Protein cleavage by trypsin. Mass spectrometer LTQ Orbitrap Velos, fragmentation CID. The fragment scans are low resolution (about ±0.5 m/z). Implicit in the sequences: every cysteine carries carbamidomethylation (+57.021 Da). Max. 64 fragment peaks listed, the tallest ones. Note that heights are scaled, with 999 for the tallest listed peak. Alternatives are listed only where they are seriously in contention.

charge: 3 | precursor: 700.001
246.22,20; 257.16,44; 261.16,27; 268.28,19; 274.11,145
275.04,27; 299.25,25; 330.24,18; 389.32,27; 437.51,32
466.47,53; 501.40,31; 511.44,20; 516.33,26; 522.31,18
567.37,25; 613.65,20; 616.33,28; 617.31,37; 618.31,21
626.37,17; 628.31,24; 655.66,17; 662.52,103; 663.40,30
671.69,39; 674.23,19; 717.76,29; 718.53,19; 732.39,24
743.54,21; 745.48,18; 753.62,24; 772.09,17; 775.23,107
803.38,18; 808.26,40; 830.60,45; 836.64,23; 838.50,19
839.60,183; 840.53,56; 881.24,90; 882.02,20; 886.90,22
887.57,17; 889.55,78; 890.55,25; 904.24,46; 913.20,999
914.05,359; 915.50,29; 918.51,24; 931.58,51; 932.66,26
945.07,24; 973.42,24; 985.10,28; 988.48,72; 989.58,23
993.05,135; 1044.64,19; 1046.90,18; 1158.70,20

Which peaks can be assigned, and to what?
{"516.33": "y_5+", "617.31": "y_6+ +T", "931.58": "y_9+ +GEK", "466.47": "y_9++", "1044.64": "y_10+ +I", "775.23": "y_14++", "839.60": "y_15++ +E", "913.20": "y_16++ +F", "993.05": "y_17++ +C", "662.52": "y_17+++", "274.11": "b_2+ +IC", "932.66": "y_9+ 13C"}

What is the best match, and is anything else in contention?
ICFEDEM[+15.9949]LIGEKTGNVAR (confident)